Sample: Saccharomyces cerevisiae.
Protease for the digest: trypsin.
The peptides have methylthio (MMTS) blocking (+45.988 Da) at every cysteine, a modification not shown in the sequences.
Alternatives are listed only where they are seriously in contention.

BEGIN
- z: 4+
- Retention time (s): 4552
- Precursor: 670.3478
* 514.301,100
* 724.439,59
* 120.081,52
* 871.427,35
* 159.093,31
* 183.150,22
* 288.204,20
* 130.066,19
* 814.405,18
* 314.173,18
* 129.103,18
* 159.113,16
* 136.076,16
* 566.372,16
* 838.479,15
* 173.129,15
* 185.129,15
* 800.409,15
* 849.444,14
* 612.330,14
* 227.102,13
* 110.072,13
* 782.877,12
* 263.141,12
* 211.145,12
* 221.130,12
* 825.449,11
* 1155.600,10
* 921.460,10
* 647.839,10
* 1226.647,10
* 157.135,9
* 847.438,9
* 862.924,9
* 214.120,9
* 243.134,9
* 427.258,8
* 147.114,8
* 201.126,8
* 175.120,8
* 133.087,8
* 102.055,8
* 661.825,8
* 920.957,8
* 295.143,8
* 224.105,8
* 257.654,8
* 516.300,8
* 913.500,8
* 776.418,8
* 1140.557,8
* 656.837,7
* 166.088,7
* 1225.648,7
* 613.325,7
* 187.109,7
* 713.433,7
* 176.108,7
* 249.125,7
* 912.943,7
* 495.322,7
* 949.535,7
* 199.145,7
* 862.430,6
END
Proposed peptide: FTSLLHIHEFSWENVNPIPELR (0.99)
Modifications: none
Elemental formula: C125H184N32O34
Monoisotopic mass: 2677.3653 Da
Backbone bonds with an ion: 11 of 21
Source protein: Carboxylic acid transporter protein homolog (JEN1, P36035)
Location: 111-132
Measured neutral mass: 2677.362 Da
Order taken from the database: F1-T2, S3-H8, E9-F10, W12-E13, P17-I18, P19-E20
Peak assignments:
  102.06 immonium E
  110.07 immonium H
  120.08 immonium F
  159.09 immonium W
  173.13 int SL-CO
  175.12 y1
  183.15 int PI-CO
  201.13 int SL
  211.15 int PI
  214.12 int NV
  221.13 a2
  227.10 int PE
  243.13 int EL
  249.13 b2
  257.65 y4^2
  288.20 y2
  514.30 y4
  613.33 b10^2
  647.84 b11-H2O^2
  656.84 b11^2
  724.44 y6
  814.41 b13^2
  838.48 y7
  862.43 b14-H2O^2
  862.92 b14-NH3^2
  871.43 b14^2
  920.96 b15^2
  921.46 b15^2 13C
  949.54 b8
  1225.65 b10
  1226.65 b10 13C